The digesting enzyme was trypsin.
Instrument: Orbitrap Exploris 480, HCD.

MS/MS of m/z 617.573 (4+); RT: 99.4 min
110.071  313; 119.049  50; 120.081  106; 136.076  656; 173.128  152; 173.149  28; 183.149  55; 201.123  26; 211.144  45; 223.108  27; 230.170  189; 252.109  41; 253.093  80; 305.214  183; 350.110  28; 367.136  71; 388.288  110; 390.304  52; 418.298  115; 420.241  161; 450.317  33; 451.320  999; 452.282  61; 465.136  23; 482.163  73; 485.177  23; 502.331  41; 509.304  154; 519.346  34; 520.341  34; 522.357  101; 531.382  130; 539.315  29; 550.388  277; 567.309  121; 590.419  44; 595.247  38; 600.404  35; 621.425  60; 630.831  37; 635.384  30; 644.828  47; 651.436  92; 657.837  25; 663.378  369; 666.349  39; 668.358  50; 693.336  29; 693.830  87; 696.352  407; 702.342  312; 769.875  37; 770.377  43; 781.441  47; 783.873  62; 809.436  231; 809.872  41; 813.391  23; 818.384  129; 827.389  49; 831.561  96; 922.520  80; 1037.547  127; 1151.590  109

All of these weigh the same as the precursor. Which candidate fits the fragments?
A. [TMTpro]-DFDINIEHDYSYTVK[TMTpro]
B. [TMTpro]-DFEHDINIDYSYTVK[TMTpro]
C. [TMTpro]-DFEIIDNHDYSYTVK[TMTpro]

Final answer: C, [TMTpro]-DFEIIDNHDYSYTVK[TMTpro].

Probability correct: 99%
Peak assignments: 451.320 = y(1) | 550.388 = y(2) | 651.436 = y(3) | 420.241 = b(1) | 567.309 = b(2) | 696.352 = b(3) | 809.436 = b(4) | 922.520 = b(5) | 1037.547 = b(6) | 1151.590 = b(7) | 644.828 = b(8)++ | 702.342 = b(9)++ | 783.873 = b(10)++ | 827.389 = b(11)++ | 693.336 = b(9)-H2O++ | 693.830 = b(9)-NH3++ | 818.384 = b(11)-H2O++ | 539.315 = a(2) | 668.358 = a(3) | 781.441 = a(4) | 173.128 = internal TV-CO | 201.123 = internal TV | 252.109 = internal NH | 253.093 = internal HD | 367.136 = internal DNH | 482.163 = internal DNHD | 110.071 = H immonium | 120.081 = F immonium | 136.076 = Y immonium | 305.214 = whole tag